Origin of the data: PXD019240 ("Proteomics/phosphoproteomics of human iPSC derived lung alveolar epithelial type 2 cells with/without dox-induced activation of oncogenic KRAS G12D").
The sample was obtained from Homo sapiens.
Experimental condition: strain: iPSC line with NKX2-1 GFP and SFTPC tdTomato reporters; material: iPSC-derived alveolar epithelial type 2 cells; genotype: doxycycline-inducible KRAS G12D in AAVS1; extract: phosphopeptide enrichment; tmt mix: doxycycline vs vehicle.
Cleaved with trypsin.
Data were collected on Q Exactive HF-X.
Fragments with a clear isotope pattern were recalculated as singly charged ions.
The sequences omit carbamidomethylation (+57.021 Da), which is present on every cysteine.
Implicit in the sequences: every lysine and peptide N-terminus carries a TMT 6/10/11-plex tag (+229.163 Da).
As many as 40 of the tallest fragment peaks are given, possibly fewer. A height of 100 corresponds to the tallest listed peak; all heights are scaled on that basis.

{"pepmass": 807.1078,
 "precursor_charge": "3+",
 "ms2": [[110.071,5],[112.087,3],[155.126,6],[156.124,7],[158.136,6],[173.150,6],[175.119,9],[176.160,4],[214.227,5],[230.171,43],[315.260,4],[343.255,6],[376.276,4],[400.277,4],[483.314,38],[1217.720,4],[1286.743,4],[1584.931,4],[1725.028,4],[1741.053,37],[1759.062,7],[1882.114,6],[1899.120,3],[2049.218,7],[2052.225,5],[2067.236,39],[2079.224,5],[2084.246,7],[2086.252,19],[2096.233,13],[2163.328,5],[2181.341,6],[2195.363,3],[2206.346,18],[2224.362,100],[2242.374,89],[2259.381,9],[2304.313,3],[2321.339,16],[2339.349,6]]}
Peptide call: LGT[+79.9663]PKS[+79.9663]VNKAVSQSR
Match confidence: likely
Lower-ranked matches: LGT[+79.9663]PKSVNKAVS[+79.9663]QSR - unlikely; LGT[+79.9663]PKSVNKAVSQS[+79.9663]R - unlikely
From protein: Disks large-associated protein 5 (DLGAP5, Q15398)
Position in protein: 637-651
Species: Homo sapiens
Measured neutral mass: 2418.302 Da
Annotated peaks, assuming the first:
112.087 immonium R-NH3
175.119 y1
230.171 tag ion
315.260 a1
343.255 b1
400.277 b2
483.314 b3-H3PO4
1217.720 y9
1286.743 y10-H3PO4
1741.053 y12-H3PO4